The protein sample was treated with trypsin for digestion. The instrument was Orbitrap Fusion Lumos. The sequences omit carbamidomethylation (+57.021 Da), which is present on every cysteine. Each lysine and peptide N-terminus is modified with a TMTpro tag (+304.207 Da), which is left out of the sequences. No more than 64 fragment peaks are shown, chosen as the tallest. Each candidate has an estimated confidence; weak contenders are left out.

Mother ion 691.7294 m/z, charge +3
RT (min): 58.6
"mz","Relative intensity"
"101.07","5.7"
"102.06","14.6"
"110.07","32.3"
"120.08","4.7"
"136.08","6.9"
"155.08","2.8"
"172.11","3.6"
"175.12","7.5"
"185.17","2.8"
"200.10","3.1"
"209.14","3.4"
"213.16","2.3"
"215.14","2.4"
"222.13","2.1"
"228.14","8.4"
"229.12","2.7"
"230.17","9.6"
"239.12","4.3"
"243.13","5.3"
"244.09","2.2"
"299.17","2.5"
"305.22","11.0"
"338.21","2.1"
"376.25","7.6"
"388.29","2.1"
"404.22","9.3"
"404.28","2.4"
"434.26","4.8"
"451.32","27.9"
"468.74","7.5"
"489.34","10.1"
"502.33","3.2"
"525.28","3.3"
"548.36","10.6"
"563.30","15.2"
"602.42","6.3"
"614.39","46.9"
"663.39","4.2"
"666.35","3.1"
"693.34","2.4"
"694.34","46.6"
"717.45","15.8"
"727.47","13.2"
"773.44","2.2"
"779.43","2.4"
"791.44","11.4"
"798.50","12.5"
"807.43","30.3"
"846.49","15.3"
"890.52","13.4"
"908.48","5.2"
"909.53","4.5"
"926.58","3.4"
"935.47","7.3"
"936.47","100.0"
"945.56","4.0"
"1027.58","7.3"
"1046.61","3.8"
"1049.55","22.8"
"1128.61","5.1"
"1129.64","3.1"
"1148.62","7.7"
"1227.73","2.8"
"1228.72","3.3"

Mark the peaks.
  101.07 Q immonium
  102.06 E immonium
  110.07 H immonium
  120.08 F immonium
  175.12 y1
  305.22 intact tag
  376.25 b1
  489.34 b2
  548.36 y4
  602.42 b3
  663.39 y5
  717.45 b4
  773.44 y6-H2O
  791.44 y6
  846.49 b5
  890.52 y7
  945.56 b6
  1027.58 y8
  1046.61 b7
  1128.61 y9

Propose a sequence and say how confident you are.
AILDEVTHVQDLFLR - 0.99
Probably mixed in: EEMLEIVQAIYK (3+, m/z 692.07): y1 451.32, b2 563.30, y2 614.39, b3 694.34, y3 727.47, y4 798.50, b4 807.43, b5 936.47, b6 1049.55, b7 1148.62